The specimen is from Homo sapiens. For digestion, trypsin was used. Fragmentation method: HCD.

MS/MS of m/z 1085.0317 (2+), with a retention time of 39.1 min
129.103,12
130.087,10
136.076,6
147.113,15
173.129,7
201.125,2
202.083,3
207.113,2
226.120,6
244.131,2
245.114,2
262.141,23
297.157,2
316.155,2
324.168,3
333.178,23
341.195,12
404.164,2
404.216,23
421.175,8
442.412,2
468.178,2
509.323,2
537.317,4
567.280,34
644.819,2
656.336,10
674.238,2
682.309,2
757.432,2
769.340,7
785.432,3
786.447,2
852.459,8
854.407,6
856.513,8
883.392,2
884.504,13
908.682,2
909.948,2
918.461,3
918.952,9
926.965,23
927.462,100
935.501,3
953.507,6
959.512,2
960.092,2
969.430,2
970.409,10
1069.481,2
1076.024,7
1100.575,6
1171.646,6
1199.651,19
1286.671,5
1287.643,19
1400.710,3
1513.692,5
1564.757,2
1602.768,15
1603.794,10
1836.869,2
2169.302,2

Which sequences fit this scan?
SLDPSRPVTFVSNSN[Deamidated]YAADK
Match probability: 0.99

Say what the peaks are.
mz,ion
129.103,y1-H2O
130.087,y1-NH3
136.076,Y immonium
147.113,y1
173.129,a2
201.125,b2
202.083,int SN
244.131,y2-H2O
245.114,y2-NH3
262.141,y2
316.155,b3
333.178,y3
341.195,int PSR
404.216,y4
421.175,int N[Deamidated]YAA
537.317,int PSRPV
567.280,y5
656.336,b6
682.309,y6
769.340,y7
852.459,b8
883.392,y8
909.948,b17-H2O++
918.461,y17-H2O++
918.952,b17++
927.462,y17++
935.501,b9-H2O
953.507,b9
970.409,y9
1069.481,y10
1076.024,p-H2O++
1100.575,b10
1171.646,a11
1199.651,b11
1286.671,b12
1400.710,b13
1513.692,y14
1602.768,b15
1836.869,b17

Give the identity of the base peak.
Peak m/z 927.462 -> y17++: the last 17 residues (PSRPVTFVSNSNYAADK), charge 2+.

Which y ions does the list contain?
y1, y2, y3, y4, y5, y6, y7, y8, y9, y10, y14 and y17.

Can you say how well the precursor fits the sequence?
The calculated m/z is 1085.0266, so the error is +4.7 ppm.